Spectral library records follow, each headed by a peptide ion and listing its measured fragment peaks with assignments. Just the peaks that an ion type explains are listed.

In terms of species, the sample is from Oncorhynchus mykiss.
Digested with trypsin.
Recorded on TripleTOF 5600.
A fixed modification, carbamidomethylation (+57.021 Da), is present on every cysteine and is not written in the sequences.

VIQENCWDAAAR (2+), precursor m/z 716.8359
pico m/z 240.098, int. 12 (int(QE-H2O))
pico m/z 246.153, int. 24 (y2)
pico m/z 258.110, int. 29 (int(QE))
pico m/z 317.188, int. 12 (y3)
pico m/z 341.216, int. 17 (b3)
pico m/z 354.138, int. 12 (int(QEN-H2O))
pico m/z 372.149, int. 12 (int(QEN))
pico m/z 388.230, int. 59 (y4)
pico m/z 462.142, int. 12 (int(CWD))
pico m/z 503.260, int. 41 (y5)
pico m/z 601.762, int. 12 (y10-H2O^2+)
pico m/z 610.764, int. 12 (y10^2+)
pico m/z 689.330, int. 48 (y6)
pico m/z 849.368, int. 35 (y7)
pico m/z 963.400, int. 100 (y8)
pico m/z 1074.438, int. 12 (y9-H2O)
pico m/z 1092.453, int. 100 (y9)
pico m/z 1220.510, int. 65 (y10)
Estimated confidence: 99%

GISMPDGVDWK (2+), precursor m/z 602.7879
pico m/z 201.125, int. 3 (int(IS))
pico m/z 240.132, int. 9 (b3-H2O)
pico m/z 258.145, int. 26 (b3)
pico m/z 333.191, int. 9 (y2)
pico m/z 369.175, int. 4 (int(PDGV))
pico m/z 408.698, int. 7 (y7^2+)
pico m/z 448.218, int. 8 (y3)
pico m/z 719.333, int. 14 (y6)
pico m/z 757.365, int. 3 (b8)
pico m/z 816.390, int. 100 (y7)
pico m/z 947.438, int. 7 (y8)
pico m/z 1034.451, int. 19 (y9)
Estimated confidence: 99%

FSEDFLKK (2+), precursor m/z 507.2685
pico m/z 207.113, int. 26 (a2)
pico m/z 235.107, int. 21 (b2)
pico m/z 275.207, int. 16 (y2)
pico m/z 461.161, int. 9 (b4-H2O)
pico m/z 479.180, int. 20 (b4)
pico m/z 535.361, int. 16 (y4)
pico m/z 650.380, int. 36 (y5)
pico m/z 739.332, int. 7 (b6)
pico m/z 779.429, int. 45 (y6)
pico m/z 866.460, int. 100 (y7)
Estimated confidence: 98%

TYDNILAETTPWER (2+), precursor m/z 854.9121
pico m/z 228.133, int. 10 (int(NI))
pico m/z 237.121, int. 41 (a2)
pico m/z 265.121, int. 10 (b2)
pico m/z 284.139, int. 17 (int(PW))
pico m/z 343.160, int. 10 (int(DNI))
pico m/z 380.143, int. 13 (b3)
pico m/z 494.188, int. 21 (b4)
pico m/z 587.305, int. 27 (y4)
pico m/z 607.262, int. 14 (b5)
pico m/z 688.351, int. 13 (y5)
pico m/z 789.402, int. 54 (y6)
pico m/z 918.435, int. 48 (y7)
pico m/z 989.471, int. 52 (y8)
pico m/z 1084.548, int. 10 (y9-H2O)
pico m/z 1102.548, int. 100 (y9)
pico m/z 1215.624, int. 17 (y10)
pico m/z 1329.658, int. 17 (y11)
pico m/z 1444.708, int. 20 (y12)
Estimated confidence: 99%

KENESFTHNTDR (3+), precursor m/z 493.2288
pico m/z 240.134, int. 11 (b2-H2O)
pico m/z 290.149, int. 11 (y2)
pico m/z 321.645, int. 17 (y5^2+)
pico m/z 505.231, int. 100 (y4)
pico m/z 610.762, int. 33 (y10^2+)
pico m/z 625.276, int. 22 (y5-NH3)
pico m/z 642.295, int. 60 (y5)
pico m/z 675.299, int. 39 (y11^2+)
pico m/z 726.314, int. 22 (y6-NH3)
pico m/z 743.344, int. 22 (y6)
pico m/z 818.360, int. 22 (b7-H2O)
pico m/z 836.374, int. 28 (b7)
pico m/z 960.433, int. 11 (y8-NH3)
pico m/z 977.437, int. 34 (y8)
Estimated confidence: 99%